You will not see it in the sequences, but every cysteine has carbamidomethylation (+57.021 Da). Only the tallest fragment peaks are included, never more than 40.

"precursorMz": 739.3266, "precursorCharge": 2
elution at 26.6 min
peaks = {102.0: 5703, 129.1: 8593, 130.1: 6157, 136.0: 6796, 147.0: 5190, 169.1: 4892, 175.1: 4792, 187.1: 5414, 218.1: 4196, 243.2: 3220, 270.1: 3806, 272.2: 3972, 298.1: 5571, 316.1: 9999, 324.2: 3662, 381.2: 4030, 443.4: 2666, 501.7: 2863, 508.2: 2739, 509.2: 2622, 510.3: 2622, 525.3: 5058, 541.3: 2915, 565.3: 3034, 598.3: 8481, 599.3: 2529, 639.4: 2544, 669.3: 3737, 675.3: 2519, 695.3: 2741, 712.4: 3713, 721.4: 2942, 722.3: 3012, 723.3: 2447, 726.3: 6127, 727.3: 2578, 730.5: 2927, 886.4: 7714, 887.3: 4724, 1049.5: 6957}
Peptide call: EGEIYCKGCYAK [0.99]
Elemental formula: C63H96N16O21S2
Precursor error: +0.6 ppm
Neutral mass: 1476.639 Da
Fragment annotation: a1 102.0; y1-H2O 129.1; Y immonium 136.0; y1 147.0; b2-H2O 169.1; b2 187.1; y2 218.1; b3-H2O 298.1; b3 316.1; y3 381.2; y8^2 525.3; y4 541.3; y5 598.3; y5 isotope 599.3; y6 726.3; y6 isotope 727.3; parent-H2O^2 730.5; y7 886.4; y7 isotope 887.3; y8 1049.5

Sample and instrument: Sample organism: Mus musculus. Digestion enzyme: trypsin. Expect fragment mass errors of up to 0.5 m/z.